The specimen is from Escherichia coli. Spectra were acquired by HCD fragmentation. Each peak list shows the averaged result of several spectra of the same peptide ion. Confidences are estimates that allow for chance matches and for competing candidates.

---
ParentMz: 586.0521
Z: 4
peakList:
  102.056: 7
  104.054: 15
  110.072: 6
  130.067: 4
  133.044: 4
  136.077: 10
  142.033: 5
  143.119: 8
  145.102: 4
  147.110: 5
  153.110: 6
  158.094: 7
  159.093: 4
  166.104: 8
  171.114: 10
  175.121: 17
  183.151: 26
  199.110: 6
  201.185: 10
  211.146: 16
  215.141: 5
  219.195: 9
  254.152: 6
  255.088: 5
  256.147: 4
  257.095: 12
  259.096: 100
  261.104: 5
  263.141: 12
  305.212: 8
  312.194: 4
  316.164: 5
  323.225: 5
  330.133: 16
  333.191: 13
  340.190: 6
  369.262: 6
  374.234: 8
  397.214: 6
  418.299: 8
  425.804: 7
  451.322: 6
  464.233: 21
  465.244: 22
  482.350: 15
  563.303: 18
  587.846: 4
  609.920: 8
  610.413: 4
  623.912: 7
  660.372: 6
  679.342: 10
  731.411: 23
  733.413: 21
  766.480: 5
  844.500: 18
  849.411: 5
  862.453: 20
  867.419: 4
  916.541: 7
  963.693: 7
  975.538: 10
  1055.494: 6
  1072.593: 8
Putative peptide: (itraq8)-C(cam)VDTSMGLTPLEGLVMGTR
Probability: 0.99
Modifications: an iTRAQ 8-plex tag on the N-terminus and carbamidomethylation on C1
Elemental formula: C91[13C]7H169N26[15N]O32S3
Calculated mass: 2340.1794 Da
From protein: Acetate kinase (ackA, P0A6A3)
Identified fragments: 465.244 = b1; 464.233 = y4; 733.413 = y7; 862.453 = y8; 563.303 = y5; 175.121 = y1; 104.054 = immonium M; 333.191 = y3; 679.342 = b3; 975.538 = y9; 1072.593 = y10; 305.212 = tag ion; 158.094 = y1-NH3; 102.056 = immonium E; 340.190 = int. PLE; 1055.494 = b7; 397.214 = int. PLEG; 849.411 = b5-H2O; 316.164 = y3-NH3; 133.044 = immonium C(cam); 312.194 = int. LTP; 867.419 = b5